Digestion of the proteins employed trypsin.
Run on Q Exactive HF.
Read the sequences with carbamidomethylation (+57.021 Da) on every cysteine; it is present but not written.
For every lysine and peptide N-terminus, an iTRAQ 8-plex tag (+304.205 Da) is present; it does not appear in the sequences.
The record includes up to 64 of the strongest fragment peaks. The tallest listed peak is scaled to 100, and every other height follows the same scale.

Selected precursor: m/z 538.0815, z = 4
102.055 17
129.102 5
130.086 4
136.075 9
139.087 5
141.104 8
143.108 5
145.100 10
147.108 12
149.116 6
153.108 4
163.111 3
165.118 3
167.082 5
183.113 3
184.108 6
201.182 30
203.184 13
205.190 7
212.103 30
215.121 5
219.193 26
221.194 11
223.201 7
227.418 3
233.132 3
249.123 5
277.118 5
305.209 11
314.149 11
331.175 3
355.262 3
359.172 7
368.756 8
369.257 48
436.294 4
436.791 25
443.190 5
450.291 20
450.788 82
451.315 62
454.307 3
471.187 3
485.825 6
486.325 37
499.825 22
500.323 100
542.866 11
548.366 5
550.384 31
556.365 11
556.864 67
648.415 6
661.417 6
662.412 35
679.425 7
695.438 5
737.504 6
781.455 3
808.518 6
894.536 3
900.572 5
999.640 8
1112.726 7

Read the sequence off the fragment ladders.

The precursor at m/z 538.0815, charge 4+, has a neutral mass of 2148.297 Da.

y ions read from the C-terminal end; the starting point is water plus a proton (19.018):
y1 451.315: +432.297 = K(+304.21)
y2 550.384: +99.069 = V
y3 679.425: +129.041 = E
How far from the last y ion to MH+? 1469.88 = a stretch that the mass alone does not identify

b series, reading in from the N-terminus, initial value a proton (1.007):
b1 737.504: +736.497 = K(+304.21) with the terminal +304.21
b2 900.572: +163.068 = Y
b3 999.640: +99.068 = V
b4 1112.726: +113.086 = L/I

Joining the ladders at b 1112.726 and y 679.425: 358.16 = a stretch that the mass alone does not identify

Reading, N- to C-terminus: KYVL<358.16>EVK (unresolved stretches are given as masses). Read L as L or I.

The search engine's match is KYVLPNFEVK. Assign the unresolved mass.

PNF weighs 358.164, for the gap of 358.16.
The whole peptide comes to 2148.307 Da, against 2148.297 measured.

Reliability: 0.99
What each peak is: 451.32 is y1 | 550.38 is y2 | 679.43 is y3 | 737.50 is b1 | 369.26 is b1++ | 900.57 is b2 | 450.79 is b2++ | 999.64 is b3 | 500.32 is b3++ | 1112.73 is b4 | 556.86 is b4++ | 662.41 is b6++ | 661.42 is y3-H2O | 184.11 is internal PN-CO | 212.10 is internal PN | 249.12 is internal FE-CO | 277.12 is internal FE | 359.17 is internal PNF | 102.06 is imm. E | 136.08 is imm. Y | 305.21 is tag ion